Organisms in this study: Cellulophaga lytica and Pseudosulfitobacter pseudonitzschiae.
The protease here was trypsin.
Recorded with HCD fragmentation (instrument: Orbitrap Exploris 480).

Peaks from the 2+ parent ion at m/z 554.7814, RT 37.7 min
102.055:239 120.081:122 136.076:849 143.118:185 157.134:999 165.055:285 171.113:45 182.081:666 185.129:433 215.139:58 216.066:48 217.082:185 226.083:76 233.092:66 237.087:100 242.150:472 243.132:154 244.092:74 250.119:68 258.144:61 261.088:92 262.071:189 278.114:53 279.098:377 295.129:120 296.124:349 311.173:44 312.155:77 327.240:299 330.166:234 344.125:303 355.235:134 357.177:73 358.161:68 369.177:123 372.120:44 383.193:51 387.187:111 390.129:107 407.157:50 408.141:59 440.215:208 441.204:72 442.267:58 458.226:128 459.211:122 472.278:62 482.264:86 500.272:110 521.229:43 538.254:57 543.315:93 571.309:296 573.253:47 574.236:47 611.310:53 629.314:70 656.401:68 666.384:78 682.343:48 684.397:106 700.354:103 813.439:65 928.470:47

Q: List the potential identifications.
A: ALGISELENY (0.99)

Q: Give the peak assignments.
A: 182.081 y1, 296.124 y2, 538.254 y4, 185.129 b2, 242.150 b3, 355.235 b4, 442.267 b5, 571.309 b6, 684.397 b7, 813.439 b8, 278.114 y2-H2O, 279.098 y2-NH3, 407.157 y3-H2O, 408.141 y3-NH3, 521.229 y4-NH3, 666.384 b7-H2O, 157.134 a2, 327.240 a4, 543.315 a6, 656.401 a7, 143.118 LG-CO internal, 171.113 LG internal, 215.139 EL-CO internal, 217.082 SE internal, 226.083 EN-H2O internal, 243.132 EL internal, 244.092 EN internal, 258.144 GIS internal, 312.155 ISE-H2O internal, 330.166 ISE internal, 357.177 LEN internal, 387.187 GISE internal, 459.211 SELE internal, 102.055 imm. E, 136.076 imm. Y

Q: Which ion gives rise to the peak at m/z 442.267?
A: At m/z 442.267: b5, corresponding to the first 5 residues (ALGIS), charge 1+.

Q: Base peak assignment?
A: Peak at m/z 157.134, assigned a2: the first 2 residues (AL), charge 1+, minus CO.

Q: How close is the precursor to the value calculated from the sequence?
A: The m/z calculates to 554.7797, so the error is +3.1 ppm.